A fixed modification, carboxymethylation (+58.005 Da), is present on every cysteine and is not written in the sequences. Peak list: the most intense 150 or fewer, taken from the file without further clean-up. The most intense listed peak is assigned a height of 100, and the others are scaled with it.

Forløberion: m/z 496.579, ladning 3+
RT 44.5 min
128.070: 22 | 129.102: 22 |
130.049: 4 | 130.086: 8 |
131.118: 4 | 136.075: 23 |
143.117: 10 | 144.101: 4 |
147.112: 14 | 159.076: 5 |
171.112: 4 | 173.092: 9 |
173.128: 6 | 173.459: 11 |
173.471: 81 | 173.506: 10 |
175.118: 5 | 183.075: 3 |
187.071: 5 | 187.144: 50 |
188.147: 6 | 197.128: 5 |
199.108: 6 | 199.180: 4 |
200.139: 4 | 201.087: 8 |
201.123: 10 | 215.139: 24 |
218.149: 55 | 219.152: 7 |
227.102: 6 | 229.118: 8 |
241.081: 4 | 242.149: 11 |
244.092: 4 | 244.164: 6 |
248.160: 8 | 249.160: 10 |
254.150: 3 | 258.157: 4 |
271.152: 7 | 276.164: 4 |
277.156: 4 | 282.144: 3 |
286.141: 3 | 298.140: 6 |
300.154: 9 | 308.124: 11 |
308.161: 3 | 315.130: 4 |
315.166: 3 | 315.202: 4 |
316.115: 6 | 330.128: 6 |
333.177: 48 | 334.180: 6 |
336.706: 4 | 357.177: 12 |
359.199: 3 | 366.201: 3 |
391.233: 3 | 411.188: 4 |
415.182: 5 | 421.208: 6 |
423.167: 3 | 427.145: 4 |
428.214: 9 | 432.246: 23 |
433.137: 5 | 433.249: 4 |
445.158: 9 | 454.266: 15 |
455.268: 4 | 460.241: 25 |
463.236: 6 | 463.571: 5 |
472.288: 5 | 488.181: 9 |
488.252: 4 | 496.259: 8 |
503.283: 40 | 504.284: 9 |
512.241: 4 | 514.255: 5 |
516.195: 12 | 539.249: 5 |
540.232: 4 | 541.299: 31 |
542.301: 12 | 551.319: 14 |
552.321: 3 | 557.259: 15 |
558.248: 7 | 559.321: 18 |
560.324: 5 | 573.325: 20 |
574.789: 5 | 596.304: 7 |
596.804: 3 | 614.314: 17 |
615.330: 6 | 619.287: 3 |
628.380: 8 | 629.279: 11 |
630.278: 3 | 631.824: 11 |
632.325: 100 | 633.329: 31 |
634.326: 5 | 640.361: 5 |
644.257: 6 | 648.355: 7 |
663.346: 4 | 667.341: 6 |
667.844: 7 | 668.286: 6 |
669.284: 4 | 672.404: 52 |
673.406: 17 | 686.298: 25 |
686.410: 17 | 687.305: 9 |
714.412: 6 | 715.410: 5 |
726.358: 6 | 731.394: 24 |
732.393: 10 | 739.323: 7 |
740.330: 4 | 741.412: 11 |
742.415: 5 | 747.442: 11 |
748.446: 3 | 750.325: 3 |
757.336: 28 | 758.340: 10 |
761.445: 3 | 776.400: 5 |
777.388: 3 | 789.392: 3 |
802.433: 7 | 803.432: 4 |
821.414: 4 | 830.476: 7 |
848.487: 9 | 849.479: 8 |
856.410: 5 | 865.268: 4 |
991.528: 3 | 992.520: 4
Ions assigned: 147.112 y1 +K, 218.149 y2 +A, 333.177 y3 +N[+0.9840], 432.246 y4 +V, 503.283 y5 +A, 632.325 y6 +E, 731.394 y7 +V, 366.201 y7++, 802.433 y8 +A, 242.149 b2 +LQ, 357.177 b3 +D, 428.214 b4 +A, 557.259 b5 +E, 686.298 b6 +E, 757.336 b7 +A, 856.410 b8 +V, 129.102 y1-H2O, 130.086 y1-NH3, 200.139 y2-H2O, 201.123 y2-NH3, 315.166 y3-H2O, 614.314 y6-H2O, 411.188 b4-NH3, 539.249 b5-H2O, 540.232 b5-NH3, 668.286 b6-H2O, 739.323 b7-H2O, 282.144 int EAV-H2O, 286.141 int AVN[+0.9840], 300.154 int EAV, 315.130 int QDA, 316.115 int DAE, 330.128 int AEE, 415.182 int EAVN[+0.9840], 445.158 int DAEE, 219.152 y2 isotope, 334.180 y3 isotope, 433.249 y4 isotope, 504.284 y5 isotope, 633.329 y6 isotope, 634.326 y6 2nd isotope, 669.284 b6-H2O isotope, 687.305 b6 isotope, 732.393 y7 isotope, 740.330 b7-H2O isotope, 758.340 b7 isotope, 803.432 y8 isotope
Sequence: LQDAEEAVEAVN[+0.9840]AK, probability 0.99
Chemical formula: C62H102N16O26
Residues the ladder does not order: L1-Q2

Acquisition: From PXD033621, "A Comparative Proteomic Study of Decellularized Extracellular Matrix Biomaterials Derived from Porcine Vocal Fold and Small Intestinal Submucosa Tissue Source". Sample organism: Sus scrofa. Proteins were cut into peptides with trypsin. Instrument = Orbitrap Fusion.